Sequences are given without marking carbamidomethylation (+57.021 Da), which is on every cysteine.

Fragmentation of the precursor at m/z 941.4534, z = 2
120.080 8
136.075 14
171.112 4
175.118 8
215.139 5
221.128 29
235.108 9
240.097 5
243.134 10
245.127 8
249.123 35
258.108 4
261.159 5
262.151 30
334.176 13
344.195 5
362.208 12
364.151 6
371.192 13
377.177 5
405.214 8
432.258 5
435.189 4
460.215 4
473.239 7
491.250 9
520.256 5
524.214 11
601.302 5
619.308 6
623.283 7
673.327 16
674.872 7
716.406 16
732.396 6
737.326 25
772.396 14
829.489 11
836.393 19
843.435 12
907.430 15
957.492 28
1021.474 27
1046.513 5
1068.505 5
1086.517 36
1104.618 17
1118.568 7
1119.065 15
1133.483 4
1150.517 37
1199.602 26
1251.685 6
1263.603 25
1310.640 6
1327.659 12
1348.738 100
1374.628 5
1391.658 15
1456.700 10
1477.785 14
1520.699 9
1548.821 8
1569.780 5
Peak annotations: 120.080 = F immonium, 171.112 = internal AV, 175.118 = y1, 215.139 = internal LE-CO, 221.128 = a2, 240.097 = internal EQ-H2O, 243.134 = internal LE, 245.127 = y2-NH3, 249.123 = b2, 258.108 = internal EQ, 261.159 = internal FL, 262.151 = y2, 344.195 = b3-H2O, 362.208 = b3, 371.192 = internal LEQ, 377.177 = y3, 460.215 = y4-CH4SO, 473.239 = b4-H2O, 491.250 = b4, 524.214 = y4, 601.302 = b5-H2O, 619.308 = b5, 623.283 = y5, 673.327 = y6-CH4SO, 732.396 = b6, 737.326 = y6, 772.396 = y7-CH4SO, 836.393 = y7, 843.435 = y8-CH4SO, 907.430 = y8, 1021.474 = y9, 1046.513 = b9, 1086.517 = y10-CH4SO, 1133.483 = y10-NH3, 1150.517 = y10, 1199.602 = y11-CH4SO, 1263.603 = y11, 1327.659 = y12-CH4SO, 1374.628 = y12-NH3, 1391.658 = y12, 1456.700 = y13-CH4SO, 1520.699 = y13, 1569.780 = y14-CH4SO
Interpretation: TFLEQLENAVNVM(ox)DSR
Estimated probability: 99%
Other possibilities: none in contention
PTMs: oxidation on M13; Formula: C79H128N22O29S; Mass error: -0.8 ppm; Matched intensity: 65%; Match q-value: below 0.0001; Taxon: Toxoplasma gondii; Observed mass: 1880.892 Da

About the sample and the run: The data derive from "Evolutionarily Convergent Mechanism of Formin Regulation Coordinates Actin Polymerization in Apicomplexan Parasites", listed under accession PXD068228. The sample was obtained from Toxoplasma gondii ME49. Conditions of this sample: strain: ME49; extract: in-gel tryptic digest. The protease used was trypsin. Measured on Orbitrap Eclipse.